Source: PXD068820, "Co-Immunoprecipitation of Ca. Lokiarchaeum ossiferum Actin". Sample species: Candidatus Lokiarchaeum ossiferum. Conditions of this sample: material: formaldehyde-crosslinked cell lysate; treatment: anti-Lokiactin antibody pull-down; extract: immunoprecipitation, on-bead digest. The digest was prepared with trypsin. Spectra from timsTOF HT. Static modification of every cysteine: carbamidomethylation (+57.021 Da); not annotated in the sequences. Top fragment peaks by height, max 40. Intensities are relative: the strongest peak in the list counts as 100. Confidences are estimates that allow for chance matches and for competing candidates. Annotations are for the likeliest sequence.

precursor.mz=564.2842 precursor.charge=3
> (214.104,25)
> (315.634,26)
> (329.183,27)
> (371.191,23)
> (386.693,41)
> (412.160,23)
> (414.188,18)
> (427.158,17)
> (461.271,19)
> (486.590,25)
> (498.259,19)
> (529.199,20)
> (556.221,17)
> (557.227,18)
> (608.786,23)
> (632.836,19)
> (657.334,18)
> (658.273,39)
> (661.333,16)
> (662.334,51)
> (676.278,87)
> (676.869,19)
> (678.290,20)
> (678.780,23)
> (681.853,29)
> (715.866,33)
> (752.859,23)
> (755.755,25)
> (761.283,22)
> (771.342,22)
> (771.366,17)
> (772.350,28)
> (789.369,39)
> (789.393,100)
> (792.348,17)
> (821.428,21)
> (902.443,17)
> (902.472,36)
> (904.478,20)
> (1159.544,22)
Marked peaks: 661.33 y5+, 789.39 y6+ +Q, 902.47 y7+ +I, 676.28 b6+, 789.37 b7+ +L, 902.44 b8+ +I, 1159.54 b10+ +QE, 329.18 y3-NH3+, 771.37 y6-H2O+, 557.23 b5-H2O+, 658.27 b6-H2O+, 771.34 b7-H2O+, 772.35 b7-NH3+, 371.19 int(IQE)
Call: DSKDETLIQEWQAK (fairly confident)
Modified residues: none; Elemental formula: C73H115N19O27; Theoretical neutral mass: 1689.8210 Da; Precursor mass error: +5.8 ppm; Bonds covered: 5 of 13; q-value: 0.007; Protein match: Gelsolin-like domain-containing protein (NEF87_003151, A0ABY6HTX3); Protein's organism: Candidatus Lokiarchaeum; Order not shown by the fragments: D1-T6, W11-K14